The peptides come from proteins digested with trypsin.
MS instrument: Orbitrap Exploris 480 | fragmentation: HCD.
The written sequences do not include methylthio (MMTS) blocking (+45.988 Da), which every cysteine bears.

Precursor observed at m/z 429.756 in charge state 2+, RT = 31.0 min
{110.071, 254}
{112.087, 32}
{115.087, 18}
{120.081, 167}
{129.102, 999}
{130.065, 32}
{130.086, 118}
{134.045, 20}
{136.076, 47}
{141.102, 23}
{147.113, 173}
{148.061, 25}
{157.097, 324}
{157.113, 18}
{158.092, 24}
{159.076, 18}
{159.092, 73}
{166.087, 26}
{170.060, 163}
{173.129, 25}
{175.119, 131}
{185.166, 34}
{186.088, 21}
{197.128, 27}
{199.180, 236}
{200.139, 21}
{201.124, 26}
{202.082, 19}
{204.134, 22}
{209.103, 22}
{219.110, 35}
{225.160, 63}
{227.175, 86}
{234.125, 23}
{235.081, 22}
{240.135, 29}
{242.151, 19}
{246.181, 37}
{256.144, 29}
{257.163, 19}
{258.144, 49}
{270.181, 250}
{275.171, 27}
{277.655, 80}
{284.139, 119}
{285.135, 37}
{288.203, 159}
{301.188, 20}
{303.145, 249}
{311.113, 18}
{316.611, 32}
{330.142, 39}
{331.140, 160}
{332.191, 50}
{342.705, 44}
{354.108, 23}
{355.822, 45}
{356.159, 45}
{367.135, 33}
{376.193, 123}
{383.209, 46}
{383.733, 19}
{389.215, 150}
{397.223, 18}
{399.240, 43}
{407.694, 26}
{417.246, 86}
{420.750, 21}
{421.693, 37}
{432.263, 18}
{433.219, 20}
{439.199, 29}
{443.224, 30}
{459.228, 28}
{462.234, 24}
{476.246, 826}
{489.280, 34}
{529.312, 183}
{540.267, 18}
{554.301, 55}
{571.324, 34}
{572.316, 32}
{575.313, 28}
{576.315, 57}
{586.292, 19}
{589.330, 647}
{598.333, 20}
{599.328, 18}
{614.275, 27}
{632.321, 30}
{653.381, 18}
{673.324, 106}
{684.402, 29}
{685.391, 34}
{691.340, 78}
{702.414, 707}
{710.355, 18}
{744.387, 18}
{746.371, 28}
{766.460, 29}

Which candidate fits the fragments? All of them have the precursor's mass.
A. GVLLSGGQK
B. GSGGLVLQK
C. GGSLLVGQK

Option A. The matched b and y ions number 9 for A, 3 for B and 4 for C.

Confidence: 99%
Peak annotations:
129.102 → a2
130.086 → y1-NH3
147.113 → y1
157.097 → b2
158.092 → internal GQ-CO
173.129 → internal LS-CO
186.088 → internal GQ
199.180 → internal LL-CO
201.124 → internal LS
202.082 → internal SGG
227.175 → internal LL
257.163 → y2-H2O
258.144 → y2-NH3
270.181 → b3
275.171 → y2
330.142 → internal SGGQ
332.191 → y3
342.705 → y7-H2O 2+
389.215 → y4
420.750 → prec-H2O 2+
476.246 → y5
571.324 → y6-H2O
589.330 → y6
684.402 → y7-H2O
685.391 → y7-NH3
702.414 → y7